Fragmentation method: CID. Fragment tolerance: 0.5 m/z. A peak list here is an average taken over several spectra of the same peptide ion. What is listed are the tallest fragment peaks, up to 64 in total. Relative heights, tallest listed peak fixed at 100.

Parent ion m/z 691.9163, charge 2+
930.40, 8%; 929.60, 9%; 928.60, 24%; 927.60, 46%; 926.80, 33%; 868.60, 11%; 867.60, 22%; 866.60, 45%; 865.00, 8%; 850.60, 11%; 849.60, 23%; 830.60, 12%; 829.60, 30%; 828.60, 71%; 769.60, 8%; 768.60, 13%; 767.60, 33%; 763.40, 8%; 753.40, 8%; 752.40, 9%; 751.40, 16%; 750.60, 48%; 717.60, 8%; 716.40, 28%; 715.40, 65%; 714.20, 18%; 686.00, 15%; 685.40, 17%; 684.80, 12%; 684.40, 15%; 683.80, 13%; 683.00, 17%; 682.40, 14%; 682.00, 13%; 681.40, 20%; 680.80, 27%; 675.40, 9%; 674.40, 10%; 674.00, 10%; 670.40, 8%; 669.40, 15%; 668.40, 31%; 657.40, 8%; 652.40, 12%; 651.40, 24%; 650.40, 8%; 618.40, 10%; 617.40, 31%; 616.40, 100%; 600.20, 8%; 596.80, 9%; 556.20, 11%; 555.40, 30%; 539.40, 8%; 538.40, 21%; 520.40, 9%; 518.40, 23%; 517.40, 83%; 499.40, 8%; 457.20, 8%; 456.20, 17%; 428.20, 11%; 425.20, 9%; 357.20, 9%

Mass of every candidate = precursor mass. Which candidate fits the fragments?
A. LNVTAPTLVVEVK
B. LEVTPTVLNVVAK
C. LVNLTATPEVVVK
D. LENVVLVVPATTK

Answer: D, LENVVLVVPATTK.

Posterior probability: 99%
Annotation: 616.40 is y6 | 517.40 is y5 | 828.60 is y8 | 715.40 is y7 | 927.60 is y9 | 866.60 is b8 | 767.60 is b7 | 617.40 is y6 iso1 | 668.40 is b6 | 829.60 is y8 iso1 | 555.40 is b5 | 716.40 is y7 iso1 | 651.40 is b6-NH3 | 928.60 is y9 iso1 | 849.60 is b8-NH3 | 518.40 is y5 iso1 | 867.60 is b8 iso1 | 538.40 is b5-NH3 | 456.20 is b4 | 683.00 is p-H2O²⁺ | 669.40 is b6 iso1 | 768.60 is b7 iso1 | 652.40 is b6-NH3 iso1 | 850.60 is b8-NH3 iso1 | 357.20 is b3 | 650.40 is b6-H2O | 539.40 is b5-NH3 iso1